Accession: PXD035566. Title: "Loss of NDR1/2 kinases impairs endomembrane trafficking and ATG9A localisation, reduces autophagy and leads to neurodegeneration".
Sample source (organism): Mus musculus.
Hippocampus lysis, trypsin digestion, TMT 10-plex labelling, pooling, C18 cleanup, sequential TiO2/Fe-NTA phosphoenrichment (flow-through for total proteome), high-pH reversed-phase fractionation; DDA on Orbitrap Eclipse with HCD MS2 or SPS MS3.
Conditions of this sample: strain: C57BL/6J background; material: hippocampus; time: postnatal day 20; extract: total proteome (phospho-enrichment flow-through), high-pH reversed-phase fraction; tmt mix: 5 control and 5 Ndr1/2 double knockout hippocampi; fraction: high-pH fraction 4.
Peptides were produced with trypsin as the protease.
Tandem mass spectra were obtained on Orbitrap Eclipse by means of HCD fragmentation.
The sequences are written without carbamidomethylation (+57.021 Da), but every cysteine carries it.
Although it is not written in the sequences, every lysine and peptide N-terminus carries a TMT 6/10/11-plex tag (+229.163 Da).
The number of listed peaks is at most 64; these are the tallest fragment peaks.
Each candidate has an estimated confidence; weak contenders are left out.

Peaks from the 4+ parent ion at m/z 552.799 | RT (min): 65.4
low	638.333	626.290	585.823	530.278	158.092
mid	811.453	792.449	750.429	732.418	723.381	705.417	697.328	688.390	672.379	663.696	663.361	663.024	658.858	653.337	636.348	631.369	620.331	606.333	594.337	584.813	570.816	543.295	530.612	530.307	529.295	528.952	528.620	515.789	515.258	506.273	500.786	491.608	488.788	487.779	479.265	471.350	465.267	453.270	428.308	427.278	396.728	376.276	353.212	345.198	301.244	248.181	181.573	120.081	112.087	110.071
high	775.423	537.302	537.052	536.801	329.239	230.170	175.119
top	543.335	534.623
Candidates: {"VVDEREQM[+15.9949]AISGGFIRR": "99%"}
Modifications: oxidation on M8; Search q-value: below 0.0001; Source protein: Synaptosomal-associated protein 25 (Snap25, P60879); Order taken from the database: R5-E6, G12-R16
Interpreted peaks:
* 543.335 = b(3)
* 230.170 = whole tag
* 175.119 = y(1)
* 537.052 = parent-CH4SO 4+ 13C
* 775.423 = y(7)-NH3
* 537.302 = parent-CH4SO 4+ 13C2
* 536.801 = parent-CH4SO 4+
* 329.239 = b(1)
* 543.295 = b(7) 2+
* 120.081 = imm(F)
* 396.728 = y(7) 2+
* 301.244 = a(1)
* 688.390 = y(6)-NH3
* 428.308 = b(2)
* 488.788 = y(9) 2+
* 792.449 = y(7)
* 672.379 = b(4)
* 353.212 = y(6) 2+
* 631.369 = y(5)-NH3
* 453.270 = y(8) 2+
* 427.278 = y(3)-NH3
* 811.453 = b(5)-NH3
* 112.087 = imm(R-NH3)
* 705.417 = y(6)
* 479.265 = b(6) 2+
* 158.092 = y(1)-NH3